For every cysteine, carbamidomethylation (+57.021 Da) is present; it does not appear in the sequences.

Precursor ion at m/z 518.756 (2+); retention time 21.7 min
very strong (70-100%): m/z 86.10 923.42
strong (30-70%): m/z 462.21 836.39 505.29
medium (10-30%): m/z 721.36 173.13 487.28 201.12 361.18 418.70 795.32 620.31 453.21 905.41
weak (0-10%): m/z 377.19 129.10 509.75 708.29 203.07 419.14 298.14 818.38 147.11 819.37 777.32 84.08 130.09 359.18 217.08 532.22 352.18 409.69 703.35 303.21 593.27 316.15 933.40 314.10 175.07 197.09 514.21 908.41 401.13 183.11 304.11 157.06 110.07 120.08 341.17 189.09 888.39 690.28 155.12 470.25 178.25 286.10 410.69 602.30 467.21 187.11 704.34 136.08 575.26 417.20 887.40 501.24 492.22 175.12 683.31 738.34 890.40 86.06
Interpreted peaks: 84.08 = imm K-NH3 | 86.10 = imm L/I | 129.10 = y(1)-H2O+ | 130.09 = y(1)-NH3+ | 147.11 = y(1)+ | 173.13 = a(2)+ | 175.07 = int SD-CO | 183.11 = b(2)-H2O+ | 189.09 = int DT-CO | 201.12 = b(2)+ | 203.07 = int SD | 217.08 = int DT | 286.10 = int SDT-H2O | 298.14 = b(3)-H2O+ | 303.21 = y(2)+ | 304.11 = int SDT | 316.15 = b(3)+ | 352.18 = y(5)-H2O++ | 359.18 = int W[Oxidation]R | 361.18 = y(5)++ | 409.69 = y(6)-H2O++ | 417.20 = b(4)+ | 418.70 = y(6)++ | 419.14 = int SDTD | 453.21 = y(7)-H2O++ | 462.21 = y(7)++ | 487.28 = y(3)-H2O+ | 505.29 = y(3)+ | 509.75 = prec-H2O++ | 514.21 = b(5)-H2O+ | 532.22 = b(5)+ | 575.26 = int TDW[Oxidation]R | 602.30 = y(4)-H2O+ | 620.31 = y(4)+ | 703.35 = y(5)-H2O+ | 704.34 = y(5)-NH3+ | 721.36 = y(5)+ | 818.38 = y(6)-H2O+ | 836.39 = y(6)+ | 890.40 = b(7)+ | 905.41 = y(7)-H2O+ | 923.42 = y(7)+
What it could be:
- ISDTDW[Oxidation]RK	90%
Mods: oxidation on W6 | Formula: C44H69N13O16 | Backbone bonds with an ion: 7 of 7 | Stretches of unproven order: none

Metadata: Species sampled: Prevotella intermedia ATCC 25611 = DSM 20706. Sample details: strain: ATCC 25611. The peptides come from proteins digested with trypsin. Data acquired on Orbitrap Fusion Lumos.